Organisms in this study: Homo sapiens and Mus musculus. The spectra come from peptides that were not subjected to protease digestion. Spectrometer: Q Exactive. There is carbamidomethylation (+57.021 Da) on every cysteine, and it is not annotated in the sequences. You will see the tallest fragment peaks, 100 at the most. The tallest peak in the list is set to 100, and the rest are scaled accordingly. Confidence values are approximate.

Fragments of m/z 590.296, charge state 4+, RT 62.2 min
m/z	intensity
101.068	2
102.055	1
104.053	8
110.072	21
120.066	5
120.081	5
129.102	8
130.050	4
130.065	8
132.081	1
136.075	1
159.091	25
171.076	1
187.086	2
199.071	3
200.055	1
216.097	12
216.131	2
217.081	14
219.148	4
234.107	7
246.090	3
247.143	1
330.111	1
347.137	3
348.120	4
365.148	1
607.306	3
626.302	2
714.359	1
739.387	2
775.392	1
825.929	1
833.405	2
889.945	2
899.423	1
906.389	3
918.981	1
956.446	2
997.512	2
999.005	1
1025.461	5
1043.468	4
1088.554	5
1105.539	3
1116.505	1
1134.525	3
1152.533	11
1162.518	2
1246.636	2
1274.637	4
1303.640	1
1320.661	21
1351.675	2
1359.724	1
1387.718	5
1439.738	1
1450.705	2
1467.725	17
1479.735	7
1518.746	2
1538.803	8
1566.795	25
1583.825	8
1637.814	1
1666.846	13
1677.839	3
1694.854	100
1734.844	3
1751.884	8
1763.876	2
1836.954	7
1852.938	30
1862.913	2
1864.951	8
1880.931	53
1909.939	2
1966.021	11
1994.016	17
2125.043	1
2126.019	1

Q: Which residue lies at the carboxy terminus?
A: Threonine, T.

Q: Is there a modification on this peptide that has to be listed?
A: No.

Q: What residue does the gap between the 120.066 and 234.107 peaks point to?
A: A gap of 114.041 fits asparagine (N), residue mass 114.043.

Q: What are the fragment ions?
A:
  120.066 y1 +T
  234.107 y2 +N
  365.148 y3 +M
  216.131 b2 +SK
  607.306 b5 +YLD
  1320.661 b11
  1467.725 b12 +F
  1566.795 b13 +V
  1694.854 b14 +Q
  1880.931 b15 +W
  1994.016 b16 +L
  997.512 b16++
  2125.043 b17 +M
  102.055 y1-H2O
  216.097 y2-H2O
  217.081 y2-NH3
  347.137 y3-H2O
  348.120 y3-NH3
  1734.844 y14-NH3
  2126.019 y17-NH3
  833.405 b7-NH3
  1303.640 b11-NH3
  1450.705 b12-NH3
  775.392 b13-NH3++
  1677.839 b14-NH3
  1862.913 b15-H2O
  1439.738 a12
  1538.803 a13
  1852.938 a15
  1966.021 a16
  219.148 int(FV-CO)
  246.090 int(MN)
  247.143 int(FV)
  104.053 imm(M)
  120.081 imm(F)
  136.075 imm(Y)
  159.091 imm(W)

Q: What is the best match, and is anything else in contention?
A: SKYLDSRRAQDFVQWLMNT
Confidence in the match: 99%

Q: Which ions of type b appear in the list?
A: b2, b5, b11, b12, b13, b14, b15, b16 and b17.

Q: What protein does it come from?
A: Pro-glucagon (GCG, P01275, Homo sapiens), residues 63 to 81; number of other genes with the same peptide: 1.

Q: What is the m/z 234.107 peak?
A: Assignment for m/z 234.107: y2, i.e. the last 2 residues (NT), charge 1+.